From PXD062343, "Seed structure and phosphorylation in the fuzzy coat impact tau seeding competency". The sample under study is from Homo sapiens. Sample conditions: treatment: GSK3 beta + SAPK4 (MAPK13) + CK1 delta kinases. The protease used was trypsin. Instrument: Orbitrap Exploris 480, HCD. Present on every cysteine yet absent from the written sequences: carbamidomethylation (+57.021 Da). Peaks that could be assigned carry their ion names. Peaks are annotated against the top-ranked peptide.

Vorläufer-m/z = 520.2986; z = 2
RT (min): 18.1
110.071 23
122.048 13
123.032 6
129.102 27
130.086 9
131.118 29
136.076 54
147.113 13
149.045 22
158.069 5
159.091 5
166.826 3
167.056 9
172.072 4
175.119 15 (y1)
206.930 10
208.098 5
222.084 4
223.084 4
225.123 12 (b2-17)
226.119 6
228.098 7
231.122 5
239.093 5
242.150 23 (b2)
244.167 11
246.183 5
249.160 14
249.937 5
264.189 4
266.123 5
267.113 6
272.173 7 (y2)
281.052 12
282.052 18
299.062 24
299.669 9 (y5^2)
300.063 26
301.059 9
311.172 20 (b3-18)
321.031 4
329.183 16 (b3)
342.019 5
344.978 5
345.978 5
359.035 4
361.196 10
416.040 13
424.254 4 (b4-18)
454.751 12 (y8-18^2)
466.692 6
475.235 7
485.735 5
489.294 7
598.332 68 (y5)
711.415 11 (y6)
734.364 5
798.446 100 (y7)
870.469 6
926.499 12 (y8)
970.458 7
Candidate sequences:
  IQSLPQTPR (very strong, 99%)
PTMs: none | Calculated monoisotopic mass: 1038.5822 Da | Intensity explained: 38% | Bonds covered: 6 of 8 | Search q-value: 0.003 | Taxon: Homo sapiens | Neutral mass: 1038.583 Da | Specificity: one end was not made by the enzyme | Residues the ladder does not order: P5-T7